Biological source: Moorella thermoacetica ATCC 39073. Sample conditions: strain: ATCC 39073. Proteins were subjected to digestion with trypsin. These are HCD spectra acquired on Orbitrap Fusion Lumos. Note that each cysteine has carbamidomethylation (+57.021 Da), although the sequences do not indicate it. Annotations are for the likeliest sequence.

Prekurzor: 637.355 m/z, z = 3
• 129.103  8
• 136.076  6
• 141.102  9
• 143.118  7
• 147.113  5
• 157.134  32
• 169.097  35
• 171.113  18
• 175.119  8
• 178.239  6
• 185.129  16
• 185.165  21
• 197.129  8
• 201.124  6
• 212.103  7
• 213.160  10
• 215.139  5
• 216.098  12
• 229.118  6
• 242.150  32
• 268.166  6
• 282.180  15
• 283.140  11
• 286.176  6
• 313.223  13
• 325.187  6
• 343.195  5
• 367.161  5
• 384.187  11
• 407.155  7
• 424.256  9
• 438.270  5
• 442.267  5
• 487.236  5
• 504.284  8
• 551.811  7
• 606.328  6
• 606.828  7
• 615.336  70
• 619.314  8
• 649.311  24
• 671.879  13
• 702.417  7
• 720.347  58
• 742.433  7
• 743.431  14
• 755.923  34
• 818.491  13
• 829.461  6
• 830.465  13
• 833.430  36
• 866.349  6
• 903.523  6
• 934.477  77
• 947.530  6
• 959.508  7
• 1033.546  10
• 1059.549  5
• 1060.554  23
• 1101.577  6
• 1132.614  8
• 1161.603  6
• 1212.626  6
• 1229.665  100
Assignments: 129.10 y1-18 | 147.11 y1 | 157.13 a2 | 185.13 b2 | 268.17 b3-18 | 282.18 internal-PAI | 283.14 internal-NPA | 286.18 b3 | 384.19 internal-TNPA | 606.33 y11-18^2 | 606.83 y11-17^2 | 615.34 y11^2 | 671.88 y12^2 | 755.92 y14^2 | 818.49 y7 | 947.53 y8 | 1132.61 y10 | 1229.67 y11
Match: AITNPAIPANEGTFRPLK - 0.99
Modified residues: none
Share of listed intensity explained: 38%
Bonds covered: 9 of 17
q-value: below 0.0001
Observed mass: 1909.043 Da
Likely also present: LGAVTIATNMAGR (2+), giving 171.11 b2 | 175.12 y1 | 242.15 b3 | 442.27 b5 | 649.31 y6 | 720.35 y7 | 833.43 y8 | 934.48 y9 | 1033.55 y10 | 1161.60 y12